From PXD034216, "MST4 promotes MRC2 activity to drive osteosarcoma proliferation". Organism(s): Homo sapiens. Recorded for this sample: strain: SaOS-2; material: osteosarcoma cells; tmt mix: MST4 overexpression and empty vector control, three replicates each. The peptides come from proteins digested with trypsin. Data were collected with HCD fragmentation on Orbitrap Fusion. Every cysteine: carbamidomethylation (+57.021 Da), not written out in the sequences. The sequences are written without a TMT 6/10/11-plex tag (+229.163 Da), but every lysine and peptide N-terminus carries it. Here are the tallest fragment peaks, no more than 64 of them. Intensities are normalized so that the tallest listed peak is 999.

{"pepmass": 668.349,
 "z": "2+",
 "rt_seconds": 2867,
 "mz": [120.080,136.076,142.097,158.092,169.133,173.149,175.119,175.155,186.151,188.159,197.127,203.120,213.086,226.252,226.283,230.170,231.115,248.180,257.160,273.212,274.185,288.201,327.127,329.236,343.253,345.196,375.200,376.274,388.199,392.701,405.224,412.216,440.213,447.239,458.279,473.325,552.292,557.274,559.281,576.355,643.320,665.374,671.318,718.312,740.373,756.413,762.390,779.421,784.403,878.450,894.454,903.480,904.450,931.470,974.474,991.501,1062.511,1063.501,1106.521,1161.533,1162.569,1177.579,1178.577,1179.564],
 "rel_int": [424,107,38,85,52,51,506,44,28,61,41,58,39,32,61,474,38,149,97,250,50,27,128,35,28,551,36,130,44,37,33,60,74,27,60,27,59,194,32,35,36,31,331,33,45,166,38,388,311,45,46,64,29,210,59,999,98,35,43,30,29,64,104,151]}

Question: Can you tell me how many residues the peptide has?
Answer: 9 residues long.

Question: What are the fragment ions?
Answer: 120.080 F immonium, 158.092 y1-17, 175.119 y1, 203.120 internal MV-28, 213.086 internal PN[Deamidated], 230.170 tag ion, 231.115 internal MV, 257.160 y2-17, 274.185 y2, 327.127 internal PN[Deamidated]N, 345.196 b1, 375.200 internal NLF, 388.199 y3-17, 405.224 y3, 440.213 internal PN[Deamidated]NL, 552.292 y4, 557.274 b3, 643.320 a4, 665.374 y5, 671.318 b4, 762.390 y6-17, 779.421 y6, 784.403 b5, 894.454 y7, 903.480 a6, 931.470 b6, 974.474 y8-17, 991.501 y8, 1062.511 b7

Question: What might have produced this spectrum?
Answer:
1. DPN[Deamidated]NLFMVR	99%

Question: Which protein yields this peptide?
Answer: 26S proteasome non-ATPase regulatory subunit 2 (PSMD2, Q13200), residues 755 to 763.

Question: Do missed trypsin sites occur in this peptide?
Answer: No.

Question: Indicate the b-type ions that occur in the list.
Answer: b1, b3, b4, b5, b6 and b7.

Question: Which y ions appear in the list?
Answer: y1, y2, y3, y4, y5, y6, y7 and y8.